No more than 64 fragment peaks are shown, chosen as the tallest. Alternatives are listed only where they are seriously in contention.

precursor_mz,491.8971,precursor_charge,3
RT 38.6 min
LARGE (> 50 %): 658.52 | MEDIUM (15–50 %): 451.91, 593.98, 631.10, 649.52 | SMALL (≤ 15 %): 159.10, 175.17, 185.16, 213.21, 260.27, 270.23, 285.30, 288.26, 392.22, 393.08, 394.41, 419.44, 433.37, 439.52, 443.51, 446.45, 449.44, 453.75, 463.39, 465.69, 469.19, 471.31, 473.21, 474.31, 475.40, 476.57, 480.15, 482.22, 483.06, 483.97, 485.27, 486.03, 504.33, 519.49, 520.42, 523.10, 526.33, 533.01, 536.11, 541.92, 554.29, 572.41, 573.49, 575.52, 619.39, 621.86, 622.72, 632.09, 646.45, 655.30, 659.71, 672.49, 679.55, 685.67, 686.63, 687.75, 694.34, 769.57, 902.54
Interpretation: GTEFHPGENIGMGK (prob. 99%)
Mods: none | Theoretical neutral mass: 1472.6718 Da | Precursor mass error: -1.6 ppm | Bonds covered: 6 of 13 | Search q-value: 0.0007 | From protein: Large ribosomal subunit protein bL27 (rpmA, Q89ZR3) | Location: 42-55 | Organism: Bacteroides thetaiotaomicron | Observed mass: 1472.669 Da
Fragment ions: 159.10: b2, 392.22: y4, 393.08: y4 M+1, 451.91: y9 2+, 485.27: b9 2+, 486.03: precursor-H2O 3+, 520.42: y10 2+, 541.92: b10 2+, 554.29: b5-H2O, 572.41: b5, 593.98: y11 2+, 649.52: y12-H2O 2+, 658.52: y12 2+, 902.54: y9

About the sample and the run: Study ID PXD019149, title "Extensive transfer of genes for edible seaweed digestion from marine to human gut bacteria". Source species: Bacteroides thetaiotaomicron. Experimental condition: strain: 3731. Enzyme: trypsin. Setup: LTQ Orbitrap Classic, CID. Expect fragment mass errors of up to 0.5 m/z.